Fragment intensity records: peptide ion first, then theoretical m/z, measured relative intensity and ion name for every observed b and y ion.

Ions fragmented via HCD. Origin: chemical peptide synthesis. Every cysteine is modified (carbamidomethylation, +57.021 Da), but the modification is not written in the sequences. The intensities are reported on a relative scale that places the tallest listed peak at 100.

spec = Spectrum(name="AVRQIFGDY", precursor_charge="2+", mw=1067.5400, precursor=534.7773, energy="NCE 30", mz=[171.1128, 182.0812, 284.6819, 297.1081, 327.2139, 354.1296, 444.2403, 455.2725, 501.1980, 568.3566, 715.4250, 772.4464, 887.4734, 898.4418], intensity=[8, 100, 4, 38, 10, 10, 9, 13, 11, 71, 62, 39, 100, 14], label=["b_2", "y_1", "b_5++", "y_2", "b_3", "y_3", "b_8++", "b_4", "y_4", "b_5", "b_6", "b_7", "b_8", "y_7"])

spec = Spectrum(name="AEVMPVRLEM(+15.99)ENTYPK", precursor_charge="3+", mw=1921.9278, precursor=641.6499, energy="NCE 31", mz=[147.1128, 201.0870, 244.1656, 300.1554, 407.2289, 431.1959, 508.2766, 622.3195, 648.8163, 698.3505, 746.8768, 812.3971, 861.9313, 926.4526, 1415.6658], intensity=[6, 98, 67, 47, 6, 1, 3, 3, 2, 4, 100, 41, 49, 3, 3], label=["y_1", "b_2", "y_2", "b_3", "y_3", "b_4", "y_4", "y_5", "y_10++", "y_11++", "y_12++", "y_13++", "y_14++", "y_15++", "b_12"])

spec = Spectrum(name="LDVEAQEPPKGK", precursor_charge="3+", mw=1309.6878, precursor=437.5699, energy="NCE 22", mz=[204.1343, 229.1183, 263.6710, 328.1867, 392.2216, 427.7402, 429.2820, 457.2293, 492.2614, 526.3348, 528.2664, 541.7957, 599.3091, 655.3774, 656.3250, 783.4359, 785.3676, 854.4730, 983.5156], intensity=[4, 46, 11, 5, 4, 26, 4, 4, 38, 40, 3, 100, 79, 9, 2, 4, 2, 8, 2], label=["y_2", "b_2", "y_5++", "b_3", "y_7++", "y_8++", "y_4", "b_4", "y_9++", "y_5", "b_5", "y_10++", "y_11++", "y_6", "b_6", "y_7", "b_7", "y_8", "y_9"])